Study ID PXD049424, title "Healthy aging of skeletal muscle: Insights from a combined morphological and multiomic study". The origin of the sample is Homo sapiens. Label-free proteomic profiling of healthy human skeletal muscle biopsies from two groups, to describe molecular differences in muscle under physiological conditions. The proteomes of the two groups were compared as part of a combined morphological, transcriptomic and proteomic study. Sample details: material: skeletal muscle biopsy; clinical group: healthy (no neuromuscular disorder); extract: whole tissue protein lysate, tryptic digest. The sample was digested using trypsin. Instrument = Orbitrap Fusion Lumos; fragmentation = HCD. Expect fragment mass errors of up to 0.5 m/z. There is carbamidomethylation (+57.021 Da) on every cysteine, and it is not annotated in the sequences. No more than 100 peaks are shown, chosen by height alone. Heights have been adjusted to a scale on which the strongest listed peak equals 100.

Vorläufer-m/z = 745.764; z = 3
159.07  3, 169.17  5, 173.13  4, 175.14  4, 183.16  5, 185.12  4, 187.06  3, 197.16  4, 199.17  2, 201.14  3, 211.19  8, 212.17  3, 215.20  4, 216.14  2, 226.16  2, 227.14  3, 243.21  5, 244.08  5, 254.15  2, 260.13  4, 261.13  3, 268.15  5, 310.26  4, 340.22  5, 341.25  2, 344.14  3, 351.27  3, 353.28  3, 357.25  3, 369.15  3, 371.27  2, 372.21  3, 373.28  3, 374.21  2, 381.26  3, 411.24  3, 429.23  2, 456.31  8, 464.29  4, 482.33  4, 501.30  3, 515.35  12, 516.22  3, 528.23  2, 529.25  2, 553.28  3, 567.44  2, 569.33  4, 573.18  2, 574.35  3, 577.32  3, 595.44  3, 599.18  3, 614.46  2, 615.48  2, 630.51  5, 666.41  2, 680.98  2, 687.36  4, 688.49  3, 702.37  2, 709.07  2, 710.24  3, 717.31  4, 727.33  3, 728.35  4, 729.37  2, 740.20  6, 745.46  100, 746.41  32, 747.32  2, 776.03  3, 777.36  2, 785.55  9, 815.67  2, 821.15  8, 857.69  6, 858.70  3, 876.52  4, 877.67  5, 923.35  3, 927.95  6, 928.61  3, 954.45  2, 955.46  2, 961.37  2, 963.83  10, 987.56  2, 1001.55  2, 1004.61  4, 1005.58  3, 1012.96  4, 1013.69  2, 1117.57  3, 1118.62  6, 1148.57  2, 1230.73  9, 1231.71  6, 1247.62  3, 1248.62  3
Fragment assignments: 260.13 y2 +LK; 456.31 y4 +PV; 569.33 y5 +L; 876.52 y8 +GSY; 1004.61 y9 +Q; 1230.73 y11 +PE; 785.55 y14++ +PNK; 821.15 y15++ +A; 877.67 y16++ +I; 927.95 y17++ +T; 963.83 y18++ +A; 1012.96 y19++ +V; 211.19 b2 +LP; 310.26 b3 +V; 381.26 b4 +A; 482.33 b5 +T; 595.44 b6 +I; 666.41 b7 +A; 709.07 b14++; 464.29 b5-H2O; 183.16 a2; 353.28 a4
Proposed sequence: LPVATIAPNKPEQGSYLPVLK, firm
Modified residues: none | Share of listed intensity explained: 23% | Measured neutral mass: 2234.270 Da | Residues the ladder does not order: L1-P2, P8-K10, P11-E12, S15-Y16, P18-V19, L20-K21